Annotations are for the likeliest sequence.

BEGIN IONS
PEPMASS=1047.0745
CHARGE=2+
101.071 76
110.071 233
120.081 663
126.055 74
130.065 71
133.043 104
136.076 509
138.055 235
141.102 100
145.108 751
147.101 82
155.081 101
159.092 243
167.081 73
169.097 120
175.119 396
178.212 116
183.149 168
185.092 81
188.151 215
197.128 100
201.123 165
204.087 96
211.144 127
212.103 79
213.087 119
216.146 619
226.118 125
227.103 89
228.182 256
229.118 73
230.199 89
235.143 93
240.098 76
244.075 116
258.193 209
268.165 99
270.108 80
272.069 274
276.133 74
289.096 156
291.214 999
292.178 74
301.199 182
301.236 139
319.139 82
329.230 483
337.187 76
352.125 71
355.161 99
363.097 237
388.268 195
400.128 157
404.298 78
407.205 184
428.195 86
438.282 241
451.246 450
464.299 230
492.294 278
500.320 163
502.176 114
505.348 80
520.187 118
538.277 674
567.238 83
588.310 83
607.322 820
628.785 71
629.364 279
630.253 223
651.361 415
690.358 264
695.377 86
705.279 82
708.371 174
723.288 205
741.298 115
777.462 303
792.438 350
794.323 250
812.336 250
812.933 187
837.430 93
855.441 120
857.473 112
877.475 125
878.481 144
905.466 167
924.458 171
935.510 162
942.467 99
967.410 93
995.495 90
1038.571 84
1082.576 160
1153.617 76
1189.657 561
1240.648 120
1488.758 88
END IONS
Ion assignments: 291.21 y1 +K[iTRAQ4plex]; 438.28 y2 +F; 695.38 y4 +EQ; 792.44 y5 +P; 258.19 b1 +[iTRAQ4plex]-I; 500.32 b3 +LE; 629.36 b4 +E; 857.47 b6 +ID; 230.20 a1; 1038.57 p-NH3++; 101.07 immonium Q; 120.08 immonium F; 145.11 cleaved tag
Ranking:
  [iTRAQ4plex]-ILEEIDTMVLPEQFK[iTRAQ4plex], 0.99
Modified residues: an iTRAQ 4-plex tag on the N-terminus and an iTRAQ 4-plex tag on K15
Chemical formula: C90[13C]6H157N19[15N]2O28S
Calculated monoisotopic mass: 2092.1370 Da
Precursor error: -1.2 ppm
Share of listed intensity explained: 21%
Cleavages seen: 8 of 14
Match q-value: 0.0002
Measured neutral mass: 2092.134 Da
Order taken from the database: L2-E3, I5-D6, T7-L10, E12-Q13

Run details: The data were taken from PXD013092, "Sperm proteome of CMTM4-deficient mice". Origin (species): Mus musculus. The sample: material: sperm; itraq mix: Cmtm4 knockout and wild type. The protein sample was treated with trypsin for digestion. MS/MS acquired on Q Exactive.